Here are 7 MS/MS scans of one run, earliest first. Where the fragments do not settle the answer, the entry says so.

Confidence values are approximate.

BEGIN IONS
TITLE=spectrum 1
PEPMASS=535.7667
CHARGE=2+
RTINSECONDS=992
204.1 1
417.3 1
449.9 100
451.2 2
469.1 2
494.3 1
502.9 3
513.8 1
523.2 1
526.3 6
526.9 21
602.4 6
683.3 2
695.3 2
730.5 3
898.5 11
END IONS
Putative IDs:
  ATPAQPWDGK 90%
Mods: none
Backbone bonds with an ion: 3 of 9
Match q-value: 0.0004
Precursor neutral mass: 1069.519 Da
Assigned peaks: y5 (602.4) | y6 (730.5) | y8 (898.5) | y8 2+ (449.9) | parent-H2O 2+ (526.9)

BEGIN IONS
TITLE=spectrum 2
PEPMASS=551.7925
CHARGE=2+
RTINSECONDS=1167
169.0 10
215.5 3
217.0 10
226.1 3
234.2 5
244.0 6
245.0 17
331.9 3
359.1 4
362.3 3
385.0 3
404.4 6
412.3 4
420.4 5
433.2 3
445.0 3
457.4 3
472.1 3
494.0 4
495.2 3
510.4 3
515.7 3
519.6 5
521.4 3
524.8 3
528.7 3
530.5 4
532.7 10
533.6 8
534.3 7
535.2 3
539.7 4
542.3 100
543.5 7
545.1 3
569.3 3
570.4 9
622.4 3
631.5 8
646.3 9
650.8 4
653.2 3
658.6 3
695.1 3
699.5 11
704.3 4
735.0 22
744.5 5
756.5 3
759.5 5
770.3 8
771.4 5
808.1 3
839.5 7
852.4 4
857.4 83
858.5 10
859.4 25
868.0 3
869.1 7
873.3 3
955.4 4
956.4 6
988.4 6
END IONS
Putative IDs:
  NEDLNLAVSK 99%
Mods: none
Backbone bonds with an ion: 8 of 9
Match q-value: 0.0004
Precursor neutral mass: 1101.570 Da
Assigned peaks: y2 (234.2) | y4 (404.4) | y6 (631.5) | y7 (744.5) | y8 (859.4) | y9 (988.4) | b2 (244.0) | b3 (359.1) | b4 (472.1) | b6 (699.5) | b7 (770.3) | b9 (956.4) | y2-NH3 (217.0) | b2-H2O (226.1) | b5-NH3 (569.3) | b8-NH3 (852.4) | parent-H2O 2+ (542.3) | b7 13C (771.4)

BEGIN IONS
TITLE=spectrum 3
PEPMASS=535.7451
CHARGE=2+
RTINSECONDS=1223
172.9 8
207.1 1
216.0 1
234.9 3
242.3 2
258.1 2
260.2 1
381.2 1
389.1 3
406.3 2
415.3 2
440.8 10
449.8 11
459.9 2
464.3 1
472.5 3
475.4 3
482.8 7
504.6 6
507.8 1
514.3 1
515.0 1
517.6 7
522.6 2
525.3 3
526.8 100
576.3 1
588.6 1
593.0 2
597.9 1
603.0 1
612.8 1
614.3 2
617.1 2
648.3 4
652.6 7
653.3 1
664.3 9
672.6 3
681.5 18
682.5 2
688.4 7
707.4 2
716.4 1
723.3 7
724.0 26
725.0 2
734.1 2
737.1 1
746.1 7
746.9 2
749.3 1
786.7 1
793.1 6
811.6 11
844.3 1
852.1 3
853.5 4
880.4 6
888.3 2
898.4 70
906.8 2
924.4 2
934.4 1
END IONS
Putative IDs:
  TASFC(+57.02)DELK 99%
Mods: carbamidomethylation on C5
Backbone bonds with an ion: 2 of 8
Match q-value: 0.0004
Precursor neutral mass: 1069.476 Da
Assigned peaks: y6 (811.6) | y7 (898.4) | y7 2+ (449.8) | y7-H2O (880.4) | y7-H2O 2+ (440.8) | y5 or b6-H2O (664.3) | parent-H2O 2+ (526.8)

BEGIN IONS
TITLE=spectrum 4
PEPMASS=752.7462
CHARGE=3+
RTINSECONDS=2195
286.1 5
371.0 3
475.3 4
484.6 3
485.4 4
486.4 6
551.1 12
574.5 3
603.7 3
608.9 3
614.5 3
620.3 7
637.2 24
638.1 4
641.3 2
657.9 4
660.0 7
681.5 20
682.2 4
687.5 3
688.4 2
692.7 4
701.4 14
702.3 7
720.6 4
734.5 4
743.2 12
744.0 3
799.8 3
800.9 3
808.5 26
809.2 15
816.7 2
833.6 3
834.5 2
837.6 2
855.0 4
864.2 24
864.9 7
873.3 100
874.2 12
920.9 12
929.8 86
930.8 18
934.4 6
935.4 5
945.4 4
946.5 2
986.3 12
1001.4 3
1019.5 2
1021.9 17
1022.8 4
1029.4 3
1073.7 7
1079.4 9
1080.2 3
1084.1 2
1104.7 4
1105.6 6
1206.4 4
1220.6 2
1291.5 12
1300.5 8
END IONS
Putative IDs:
  VDALIETLEGDEKTGAGIIRR 99%
Mods: none
Backbone bonds with an ion: 10 of 20
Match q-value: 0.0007
Precursor neutral mass: 2255.217 Da
Assigned peaks: y5 (614.5) | y10 2+ (551.1) | y12 2+ (637.2) | y13 2+ (701.4) | y15 2+ (808.5) | y16 2+ (873.3) | y17 2+ (929.8) | y18 2+ (986.3) | y19 2+ (1021.9) | y19 3+ (681.5) | y20 2+ (1079.4) | b3 (286.1) | b6 (641.3) | y16-H2O 2+ (864.2) | y17-H2O 2+ or y17-NH3 2+ (920.9)

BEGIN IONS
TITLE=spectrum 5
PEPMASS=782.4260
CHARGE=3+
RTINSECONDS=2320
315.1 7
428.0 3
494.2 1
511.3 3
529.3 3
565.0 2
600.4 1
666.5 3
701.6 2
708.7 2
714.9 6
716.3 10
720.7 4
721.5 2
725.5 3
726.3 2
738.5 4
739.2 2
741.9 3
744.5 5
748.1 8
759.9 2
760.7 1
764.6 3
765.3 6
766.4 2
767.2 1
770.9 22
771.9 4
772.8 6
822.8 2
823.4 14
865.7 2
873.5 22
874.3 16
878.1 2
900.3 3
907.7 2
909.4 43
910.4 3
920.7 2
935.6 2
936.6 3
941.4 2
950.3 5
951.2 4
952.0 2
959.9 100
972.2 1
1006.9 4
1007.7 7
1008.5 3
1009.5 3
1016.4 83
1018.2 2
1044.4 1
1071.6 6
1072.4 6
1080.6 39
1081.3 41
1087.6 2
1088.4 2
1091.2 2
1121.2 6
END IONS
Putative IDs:
  NAELTATTIVNDAVKEGETLKK 90%
Mods: none
Backbone bonds with an ion: 8 of 21
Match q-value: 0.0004
Precursor neutral mass: 2344.256 Da
Assigned peaks: y12 2+ (666.5) | y13 2+ (716.3) | y15 2+ (823.4) | y16 2+ (873.5) | y17 2+ (909.4) | y18 2+ (959.9) | y19 2+ (1016.4) | y20 2+ (1080.6) | b3 (315.1) | b5 (529.3) | b5-H2O (511.3)

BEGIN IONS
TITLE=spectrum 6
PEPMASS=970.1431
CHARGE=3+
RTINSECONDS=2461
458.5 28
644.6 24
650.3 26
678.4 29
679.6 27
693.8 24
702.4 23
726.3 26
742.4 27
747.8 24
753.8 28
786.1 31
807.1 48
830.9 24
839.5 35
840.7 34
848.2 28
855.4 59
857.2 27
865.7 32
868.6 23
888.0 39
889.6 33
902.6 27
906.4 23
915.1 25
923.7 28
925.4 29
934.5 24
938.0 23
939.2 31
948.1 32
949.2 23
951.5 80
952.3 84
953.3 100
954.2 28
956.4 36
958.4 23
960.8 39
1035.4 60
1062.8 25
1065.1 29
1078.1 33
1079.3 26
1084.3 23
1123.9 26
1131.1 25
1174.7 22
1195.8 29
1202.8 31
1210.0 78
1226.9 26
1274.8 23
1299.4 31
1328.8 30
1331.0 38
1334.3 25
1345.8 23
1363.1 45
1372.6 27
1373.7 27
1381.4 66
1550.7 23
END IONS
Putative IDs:
  AVQM(+15.99)GGPSGGC(+57.02)IPASLLDTQIDYAEITK 60%
  none of these 40%
Precursor neutral mass: 2907.407 Da
Assigned peaks: y7 (839.5) | y8 (952.3) | y16 2+ (889.6) | b14 (1299.4) | b14 2+ (650.3) | b15 2+ (693.8) | b17 2+ (807.1) | b19 2+ (915.1) | b21 2+ (1035.4) | b23 2+ (1174.7) | b24 2+ (1210.0) | b25 2+ (1274.8) | b26 2+ (1331.0) | b27 2+ (1381.4) | b8-H2O (726.3) | b18-H2O 2+ (855.4) | b27-H2O 2+ (1372.6)

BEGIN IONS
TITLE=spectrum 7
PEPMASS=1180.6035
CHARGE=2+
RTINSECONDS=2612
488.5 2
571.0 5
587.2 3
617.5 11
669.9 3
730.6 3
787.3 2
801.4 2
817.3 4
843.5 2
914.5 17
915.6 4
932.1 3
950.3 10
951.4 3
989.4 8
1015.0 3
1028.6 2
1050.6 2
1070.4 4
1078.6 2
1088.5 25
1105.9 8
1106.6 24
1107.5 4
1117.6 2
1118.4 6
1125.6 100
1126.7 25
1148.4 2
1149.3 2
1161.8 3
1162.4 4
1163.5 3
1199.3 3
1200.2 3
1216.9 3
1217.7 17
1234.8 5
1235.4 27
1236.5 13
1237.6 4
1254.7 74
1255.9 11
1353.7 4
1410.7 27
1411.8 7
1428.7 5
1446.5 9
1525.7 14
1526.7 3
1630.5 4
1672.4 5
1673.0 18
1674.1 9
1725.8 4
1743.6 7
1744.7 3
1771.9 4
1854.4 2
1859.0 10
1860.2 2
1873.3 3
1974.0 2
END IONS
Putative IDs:
  (+42.01)-NTVYM(+15.99)VGAGPGDPELITVKGQR 65%
  none of these 35%
Precursor neutral mass: 2359.192 Da
Assigned peaks: y4 (488.5) | y7 (801.4) | y8 (914.5) | b14 (1446.5) | b16 (1673.0) | b11-NH3 (1088.5) | b14-H2O (1428.7) | y8 13C (915.6) | b16 13C (1674.1)

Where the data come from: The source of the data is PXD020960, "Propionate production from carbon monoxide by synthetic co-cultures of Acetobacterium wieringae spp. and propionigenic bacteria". Species listed for the study: Acetobacterium wieringae and Anaerotignum neopropionicum DSM 3847. Sample conditions: strain: Acetobacterium wieringae strain JM + Anaerotignum neopropionicum DSM 3847; material: cell pellet; treatment: carbon monoxide with 20 mM acetate; medium: basal medium with 1 mM formate, 0.1 g/L yeast extract, 20 mM acetate, CO/N2/CO2 (50:30:20) headspace; time: day 4; extract: SDS lysate, in-gel trypsin digest; fraction: gel slice 2. Digestion protease: trypsin. These are CID spectra acquired on LTQ Orbitrap. Fragment m/z values are accurate only to about 0.5.